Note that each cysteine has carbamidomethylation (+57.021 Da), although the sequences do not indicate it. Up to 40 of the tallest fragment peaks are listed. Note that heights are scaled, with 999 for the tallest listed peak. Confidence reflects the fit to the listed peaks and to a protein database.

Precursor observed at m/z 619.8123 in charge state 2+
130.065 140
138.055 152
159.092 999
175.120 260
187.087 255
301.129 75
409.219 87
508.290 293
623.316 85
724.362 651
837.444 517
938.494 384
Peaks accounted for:
m/z 175.120: y(1)
m/z 409.219: y(3)
m/z 508.290: y(4)
m/z 623.316: y(5)
m/z 724.362: y(6)
m/z 837.444: y(7)
m/z 938.494: y(8)
m/z 301.129: b(3)
m/z 159.092: imm. W
Candidate: GGWTLTDVAYR - high, 99%
Elemental formula: C56H83N15O17
Theoretical neutral mass: 1237.6091 Da
Explained intensity: 86%
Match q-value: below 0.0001
Measured neutral mass: 1237.610 Da

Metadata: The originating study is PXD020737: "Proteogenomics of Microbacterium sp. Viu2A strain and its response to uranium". In terms of species, the sample is from Microbacterium sp. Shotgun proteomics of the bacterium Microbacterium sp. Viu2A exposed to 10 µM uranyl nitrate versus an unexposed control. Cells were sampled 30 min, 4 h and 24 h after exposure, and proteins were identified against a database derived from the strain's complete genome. Experimental condition: strain: Viu2A. The proteins underwent trypsin digestion. Tandem mass spectra were obtained on Q Exactive HF.